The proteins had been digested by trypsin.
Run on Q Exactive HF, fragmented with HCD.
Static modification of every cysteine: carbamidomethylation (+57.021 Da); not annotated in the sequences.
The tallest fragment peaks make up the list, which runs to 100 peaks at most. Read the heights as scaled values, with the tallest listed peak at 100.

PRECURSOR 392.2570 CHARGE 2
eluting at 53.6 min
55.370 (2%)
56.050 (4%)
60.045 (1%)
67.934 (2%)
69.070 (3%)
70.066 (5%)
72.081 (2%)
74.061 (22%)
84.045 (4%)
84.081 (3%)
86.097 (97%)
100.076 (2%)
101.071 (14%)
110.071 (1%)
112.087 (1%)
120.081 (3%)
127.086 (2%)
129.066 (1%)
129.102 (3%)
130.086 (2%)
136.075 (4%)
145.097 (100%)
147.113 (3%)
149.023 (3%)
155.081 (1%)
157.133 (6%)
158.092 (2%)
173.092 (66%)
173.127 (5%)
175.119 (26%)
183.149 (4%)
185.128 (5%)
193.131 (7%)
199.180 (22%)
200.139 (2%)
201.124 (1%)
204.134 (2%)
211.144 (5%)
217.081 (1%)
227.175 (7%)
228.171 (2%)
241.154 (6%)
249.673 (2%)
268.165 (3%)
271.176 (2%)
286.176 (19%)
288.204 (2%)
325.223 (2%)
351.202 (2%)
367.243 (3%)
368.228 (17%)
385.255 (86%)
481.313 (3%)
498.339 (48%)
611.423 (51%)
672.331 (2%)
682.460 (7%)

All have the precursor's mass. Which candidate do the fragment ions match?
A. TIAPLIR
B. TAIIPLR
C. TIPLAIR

Result: B, TAIIPLR.

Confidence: confident
Peak assignments:
immonium P 70.07
a1 74.06
immonium L/I 86.10
immonium R-NH3 112.09
a2 145.10
b2-H2O 155.08
internal AI-CO 157.13
y1-NH3 158.09
b2 173.09
y1 175.12
internal IP-CO 183.15
internal AI 185.13
internal II-CO 199.18
internal IP 211.14
internal II 227.18
y4++ 249.67
b3-H2O 268.17
y2-NH3 271.18
b3 286.18
y2 288.20
y3-H2O 367.24
y3-NH3 368.23
y3 385.26
y4-NH3 481.31
y4 498.34
y5 611.42
y6 682.46